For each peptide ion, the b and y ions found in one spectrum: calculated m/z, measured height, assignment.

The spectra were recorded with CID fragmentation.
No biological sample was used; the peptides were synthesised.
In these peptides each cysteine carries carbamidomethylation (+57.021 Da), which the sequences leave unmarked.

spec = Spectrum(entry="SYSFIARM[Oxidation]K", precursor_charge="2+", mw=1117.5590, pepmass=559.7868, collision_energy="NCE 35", Mz=np.array([972.461, 868.471, 825.425, 781.439, 669.324, 634.370, 598.287, 521.286, 516.271, 486.734, 485.203, 450.249, 434.739, 413.216, 391.223, 338.135, 317.689, 294.148, 261.147, 251.103]), intensity=np.array([17, 59, 20, 30, 2, 50, 6, 61, 14, 7, 10, 23, 100, 12, 11, 16, 9, 9, 3, 21]), annotation=["b8", "y7", "b7", "y6", "b6", "y5", "b5", "y4", "y8^2+", "b8^2+", "b4", "y3", "y7^2+", "b7^2+", "y6^2+", "b3", "y5^2+", "y2", "y4^2+", "b2"])

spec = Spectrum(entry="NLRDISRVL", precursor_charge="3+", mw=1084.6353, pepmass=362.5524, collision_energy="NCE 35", Mz=np.array([612.346, 499.262, 486.303, 477.778, 474.303, 429.761, 387.271, 351.711, 350.193, 306.677, 294.197, 250.135, 237.655, 231.170, 228.134, 132.102]), intensity=np.array([3, 8, 91, 100, 41, 77, 5, 2, 2, 21, 2, 5, 5, 2, 6, 23]), annotation=["b5", "b4", "y8^2+", "b8^2+", "y4", "y7^2+", "y3", "y6^2+", "b6^2+", "b5^2+", "y5^2+", "b4^2+", "y4^2+", "y2", "b2", "y1"])

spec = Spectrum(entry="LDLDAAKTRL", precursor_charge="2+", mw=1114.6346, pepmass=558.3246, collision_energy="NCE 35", Mz=np.array([1002.558, 984.547, 887.531, 828.446, 774.447, 727.398, 659.420, 599.304, 588.383, 528.266, 517.346, 501.783, 492.777, 457.229, 444.269, 414.727, 389.251, 387.727, 342.202, 330.214, 288.203, 229.118]), intensity=np.array([2, 1, 6, 3, 19, 2, 21, 5, 24, 5, 18, 54, 30, 11, 100, 6, 17, 16, 3, 12, 3, 8]), annotation=["y9", "b9", "y8", "b8", "y7", "b7", "y6", "b6", "y5", "b5", "y4", "y9^2+", "b9^2+", "b4", "y8^2+", "b8^2+", "y3", "y7^2+", "b3", "y6^2+", "y2", "b2"])

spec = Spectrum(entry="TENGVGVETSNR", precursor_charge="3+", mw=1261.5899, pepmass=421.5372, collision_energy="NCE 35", Mz=np.array([657.320, 606.284, 558.252, 516.757, 501.230, 477.242, 402.162, 381.691, 376.194, 353.180, 345.140, 303.646, 239.124, 231.098, 175.119]), intensity=np.array([30, 80, 60, 60, 40, 100, 30, 40, 20, 10, 20, 40, 10, 50, 20]), annotation=["b7", "y5", "b6", "y10^2+", "b5", "y4", "b4", "y7^2+", "y3", "y6^2+", "b3", "y5^2+", "y4^2+", "b2", "y1"])

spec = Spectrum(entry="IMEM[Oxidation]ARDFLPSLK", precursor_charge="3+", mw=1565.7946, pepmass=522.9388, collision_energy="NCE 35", Mz=np.array([1123.527, 1010.443, 863.375, 819.461, 727.363, 710.852, 704.434, 661.842, 654.310, 597.321, 562.267, 557.366, 505.725, 488.285, 444.282, 432.191, 410.234, 374.678, 245.132]), intensity=np.array([2, 2, 1, 3, 98, 1, 2, 100, 26, 7, 3, 3, 6, 2, 11, 4, 3, 3, 6]), annotation=["b9", "b8", "b7", "y7", "y12^2+", "b12^2+", "y6", "y11^2+", "b11^2+", "y10^2+", "b9^2+", "y5", "b8^2+", "y8^2+", "y4", "b7^2+", "y7^2+", "b6^2+", "b2"])

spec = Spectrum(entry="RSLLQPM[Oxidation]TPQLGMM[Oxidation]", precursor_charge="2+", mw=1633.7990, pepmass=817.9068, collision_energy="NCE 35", Mz=np.array([1469.760, 1338.720, 1281.698, 1278.589, 1168.614, 1165.505, 1037.446, 943.503, 842.455, 793.358, 735.384, 695.420, 692.311, 669.864, 641.353, 598.367, 595.258, 470.309, 467.199, 357.224, 354.115, 297.094]), intensity=np.array([3, 3, 14, 2, 8, 8, 80, 21, 6, 6, 34, 2, 28, 20, 5, 100, 2, 10, 5, 2, 4, 1]), annotation=["b13", "b12", "b11", "y11", "b10", "y10", "y9", "b8", "b7", "y7", "b13^2+", "b6", "y6", "b12^2+", "b11^2+", "b5", "y5", "b4", "y4", "b3", "y3", "y2"])

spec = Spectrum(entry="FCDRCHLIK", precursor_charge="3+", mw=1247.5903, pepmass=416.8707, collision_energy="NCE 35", Mz=np.array([876.324, 551.750, 510.340, 495.208, 471.253, 438.666, 423.133, 373.281, 308.106, 260.197, 147.113, 130.602]), intensity=np.array([1, 100, 2, 46, 38, 9, 2, 6, 6, 4, 5, 4]), annotation=["b6", "b8^2+", "y4", "b7^2+", "y7^2+", "b6^2+", "b3", "y3", "b2", "y2", "y1", "y2^2+"])

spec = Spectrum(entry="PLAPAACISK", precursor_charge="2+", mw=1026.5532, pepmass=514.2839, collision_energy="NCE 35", Mz=np.array([930.508, 817.424, 794.423, 746.387, 649.334, 578.297, 507.260, 450.271, 409.215, 373.697, 282.181, 211.144]), intensity=np.array([6, 68, 2, 100, 3, 2, 2, 1, 9, 4, 38, 32]), annotation=["y9", "y8", "b8", "y7", "y6", "y5", "y4", "b5", "y8^2+", "y7^2+", "b3", "b2"])

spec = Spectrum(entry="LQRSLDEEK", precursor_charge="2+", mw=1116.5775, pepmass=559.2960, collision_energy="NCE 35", Mz=np.array([971.479, 876.442, 842.437, 720.341, 713.394, 633.309, 598.367, 520.225, 502.754, 486.243, 485.283, 438.725, 421.722, 405.198, 398.251, 276.155, 243.145, 242.150]), intensity=np.array([47, 4, 84, 7, 100, 2, 7, 7, 8, 6, 4, 2, 2, 23, 5, 23, 3, 2]), annotation=["b8", "y7", "b7", "y6", "b6", "y5", "b5", "y4", "y8^2+", "b8^2+", "b4", "y7^2+", "b7^2+", "y3", "b3", "y2", "b4^2+", "b2"])

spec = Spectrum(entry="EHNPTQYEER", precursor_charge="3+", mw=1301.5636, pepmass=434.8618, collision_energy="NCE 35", Mz=np.array([724.326, 707.311, 596.267, 579.252, 564.733, 518.738, 500.212, 478.204, 461.717, 413.190, 381.152, 362.667, 354.159, 304.162, 298.637, 290.130, 267.109, 175.119]), intensity=np.array([35, 14, 100, 11, 1, 3, 4, 1, 2, 6, 4, 26, 33, 20, 23, 31, 24, 4]), annotation=["y5", "b6", "y4", "b5", "b9^2+", "y8^2+", "b8^2+", "b4", "y7^2+", "y6^2+", "b3", "y5^2+", "b6^2+", "y2", "y4^2+", "b5^2+", "b2", "y1"])

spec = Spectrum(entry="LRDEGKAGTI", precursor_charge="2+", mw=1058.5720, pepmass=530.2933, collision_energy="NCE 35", Mz=np.array([827.437, 790.394, 770.416, 699.378, 675.367, 571.283, 546.325, 514.262, 489.303, 473.751, 464.746, 414.222, 385.711, 385.219, 350.193, 290.171, 270.192, 233.150]), intensity=np.array([5, 4, 7, 15, 2, 4, 5, 100, 2, 53, 13, 5, 2, 10, 2, 1, 4, 2]), annotation=["b8", "y8", "b7", "b6", "y7", "b5", "y6", "b4", "y5", "y9^2+", "b9^2+", "b8^2+", "b7^2+", "b3", "b6^2+", "y3", "b2", "y2"])

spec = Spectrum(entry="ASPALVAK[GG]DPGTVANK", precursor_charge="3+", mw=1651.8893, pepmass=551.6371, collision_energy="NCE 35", Mz=np.array([967.521, 801.410, 747.917, 699.391, 686.383, 663.872, 610.356, 607.330, 539.319, 522.278, 484.264, 440.250, 401.209, 343.695]), intensity=np.array([6, 12, 100, 6, 31, 19, 6, 37, 31, 31, 6, 19, 12, 50]), annotation=["b9", "y8", "y14^2+", "y13^2+", "y7", "y12^2+", "b7", "y11^2+", "b6", "y9^2+", "b9^2+", "b5", "y8^2+", "y7^2+"])